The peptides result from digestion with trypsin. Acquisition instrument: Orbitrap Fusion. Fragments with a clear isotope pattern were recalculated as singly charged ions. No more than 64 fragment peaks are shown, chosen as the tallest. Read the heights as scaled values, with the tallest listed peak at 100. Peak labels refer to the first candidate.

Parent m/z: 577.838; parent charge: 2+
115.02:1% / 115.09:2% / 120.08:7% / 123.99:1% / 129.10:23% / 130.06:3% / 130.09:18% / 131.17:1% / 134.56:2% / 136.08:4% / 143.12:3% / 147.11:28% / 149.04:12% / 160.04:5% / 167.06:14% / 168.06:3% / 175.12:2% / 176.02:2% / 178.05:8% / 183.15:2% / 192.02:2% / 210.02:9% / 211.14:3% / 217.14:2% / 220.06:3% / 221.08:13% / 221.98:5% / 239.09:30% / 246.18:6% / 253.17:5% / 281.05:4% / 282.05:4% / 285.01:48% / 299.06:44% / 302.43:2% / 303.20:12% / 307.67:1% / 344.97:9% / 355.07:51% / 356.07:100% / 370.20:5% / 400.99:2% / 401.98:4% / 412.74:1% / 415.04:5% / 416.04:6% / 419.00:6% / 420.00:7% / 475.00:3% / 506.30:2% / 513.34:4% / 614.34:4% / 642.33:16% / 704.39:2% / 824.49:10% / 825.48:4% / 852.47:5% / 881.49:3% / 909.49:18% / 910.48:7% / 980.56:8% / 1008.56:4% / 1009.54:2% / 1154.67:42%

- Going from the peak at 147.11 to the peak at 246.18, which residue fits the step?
  They sit 99.07 apart, and that matches valine (V) (residue mass 99.07).

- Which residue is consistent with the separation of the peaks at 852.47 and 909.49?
  Gap 57.02: glycine (G), residue mass 57.02.

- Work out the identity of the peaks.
  - y1-18, 129.10
- y1-17, 130.09
- y1, 147.11
- y2, 246.18
- b2-17, 253.17
- y3, 303.20
- b6^2+, 370.20
- y5, 513.34
- a5, 614.34
- b5, 642.33
- b7, 852.47
- b8, 909.49
- b9, 1008.56
- prec, 1154.67

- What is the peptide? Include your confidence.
  IREGWPIGVK
Chance of being right: 0.98